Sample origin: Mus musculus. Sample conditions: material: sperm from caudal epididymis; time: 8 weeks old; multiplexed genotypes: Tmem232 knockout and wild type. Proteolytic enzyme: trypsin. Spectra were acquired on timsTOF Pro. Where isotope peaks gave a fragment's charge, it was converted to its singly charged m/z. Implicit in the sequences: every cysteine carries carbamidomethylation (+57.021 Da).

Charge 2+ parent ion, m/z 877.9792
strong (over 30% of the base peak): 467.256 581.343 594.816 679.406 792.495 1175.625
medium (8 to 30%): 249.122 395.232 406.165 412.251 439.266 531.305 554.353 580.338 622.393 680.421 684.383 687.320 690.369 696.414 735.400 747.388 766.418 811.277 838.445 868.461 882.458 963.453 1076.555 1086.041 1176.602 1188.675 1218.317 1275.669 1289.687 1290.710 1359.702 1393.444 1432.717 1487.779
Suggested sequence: PAVQAIVLDTASDVLDK
P(correct): 0.85
Modified residues: none | Elemental formula: C77H131N19O27 | Theoretical neutral mass: 1753.9462 Da | Matched intensity: 32% | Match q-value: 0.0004 | Source protein: Talin-1 (Tln1, P26039) | Position in protein: 1145-1161 | Species: Mus musculus | Observed mass: 1753.944 Da | Cleavage: one end was not made by the enzyme | Residues the ladder does not order: P1-V3, Q4-A5, D9-T10, A11-K17
Peaks accounted for: {"747.388": "y7+", "963.453": "y9+", "1487.779": "y14+", "467.256": "b5+", "580.338": "b6+", "679.406": "b7+", "792.495": "b8+", "412.251": "internal-VQAI"}